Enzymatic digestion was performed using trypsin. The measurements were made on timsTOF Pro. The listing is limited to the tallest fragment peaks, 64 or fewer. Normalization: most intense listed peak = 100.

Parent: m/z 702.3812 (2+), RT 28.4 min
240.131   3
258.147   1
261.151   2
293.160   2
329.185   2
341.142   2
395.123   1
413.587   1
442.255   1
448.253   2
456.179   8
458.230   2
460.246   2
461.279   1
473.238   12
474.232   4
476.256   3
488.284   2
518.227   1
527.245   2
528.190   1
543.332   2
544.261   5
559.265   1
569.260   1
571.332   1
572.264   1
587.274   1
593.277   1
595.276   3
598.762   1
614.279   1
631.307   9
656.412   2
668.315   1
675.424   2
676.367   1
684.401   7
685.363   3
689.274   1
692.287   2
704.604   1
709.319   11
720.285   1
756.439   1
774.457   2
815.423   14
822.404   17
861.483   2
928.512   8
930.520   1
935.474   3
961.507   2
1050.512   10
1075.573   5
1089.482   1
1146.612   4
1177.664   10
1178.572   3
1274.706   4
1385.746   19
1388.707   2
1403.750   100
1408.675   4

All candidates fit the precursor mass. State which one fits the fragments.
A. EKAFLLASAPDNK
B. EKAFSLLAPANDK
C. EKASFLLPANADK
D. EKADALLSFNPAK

Answer: A
Matched b and y ions per candidate: 11 for A, 8 for B, 6 for C and 5 for D.

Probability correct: 0.99
Identified fragments:
240.131  b2-H2O
258.147  b2
261.151  y2
329.185  b3
448.253  a4
473.238  y4
476.256  b4
527.245  y5-NH3
571.332  b5-H2O
614.279  y6-NH3
631.307  y6
684.401  b6-H2O
756.439  b7-NH3
815.423  y8
928.512  y9
1075.573  y10
1146.612  y11
1274.706  y12
1403.750  parent